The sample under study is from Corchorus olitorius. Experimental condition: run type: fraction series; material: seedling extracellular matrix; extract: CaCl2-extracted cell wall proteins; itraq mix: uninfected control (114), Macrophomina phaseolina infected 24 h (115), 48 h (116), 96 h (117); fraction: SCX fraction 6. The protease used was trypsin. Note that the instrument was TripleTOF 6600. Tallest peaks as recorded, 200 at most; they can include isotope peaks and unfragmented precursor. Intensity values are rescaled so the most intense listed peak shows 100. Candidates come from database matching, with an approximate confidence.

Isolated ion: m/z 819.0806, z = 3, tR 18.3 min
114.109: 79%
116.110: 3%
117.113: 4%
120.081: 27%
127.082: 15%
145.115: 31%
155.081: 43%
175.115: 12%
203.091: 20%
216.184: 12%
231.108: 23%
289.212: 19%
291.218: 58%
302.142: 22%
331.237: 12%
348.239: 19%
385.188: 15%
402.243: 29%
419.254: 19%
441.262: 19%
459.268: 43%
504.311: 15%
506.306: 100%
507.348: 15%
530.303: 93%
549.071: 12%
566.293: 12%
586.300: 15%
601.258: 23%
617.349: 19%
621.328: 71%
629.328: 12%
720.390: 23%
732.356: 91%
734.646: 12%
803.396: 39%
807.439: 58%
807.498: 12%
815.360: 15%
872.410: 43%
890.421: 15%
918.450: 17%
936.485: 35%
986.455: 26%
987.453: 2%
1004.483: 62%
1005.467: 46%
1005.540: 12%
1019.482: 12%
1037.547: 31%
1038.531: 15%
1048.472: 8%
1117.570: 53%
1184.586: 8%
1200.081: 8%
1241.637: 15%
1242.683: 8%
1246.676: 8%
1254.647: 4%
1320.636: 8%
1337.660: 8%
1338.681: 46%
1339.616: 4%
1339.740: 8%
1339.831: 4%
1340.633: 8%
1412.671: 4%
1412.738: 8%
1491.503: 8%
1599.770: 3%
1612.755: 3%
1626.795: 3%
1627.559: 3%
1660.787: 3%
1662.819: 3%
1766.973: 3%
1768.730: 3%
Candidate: [iTRAQ4plex]-VSQASDASNLPGFTESVDSQK[iTRAQ4plex] 0.99
Mods: an iTRAQ 4-plex tag on the N-terminus and an iTRAQ 4-plex tag on K21 | Chemical formula: C98[13C]6H167N27[15N]2O39 | Calculated mass: 2454.2118 Da | Mass error: +3.3 ppm | Bond coverage: 17 of 20 | Protein's organism: Corchorus olitorius | Precursor neutral mass: 2454.220 Da
Annotated peaks: reporter 114.109, reporter 116.110, reporter 117.113, immonium F 120.081, internal-PG 155.081, a1 216.184, y1 291.218, y2-17 402.243, b3-18 441.262, b3 459.268, y3 506.306, b4 530.303, b5 617.349, y4 621.328, y5 720.390, b6 732.356, b7 803.396, y6 807.439, b8-18 872.410, b8 890.421, y7-18 918.450, y7 936.485, b9-18 986.455, b9-18+i 987.453, b9 1004.483, y8-18 1019.482, y8 1037.547, b10 1117.570, y9 1184.586, y10 1241.637, b12-17 1254.647, y11-18 1320.636, y11 1338.681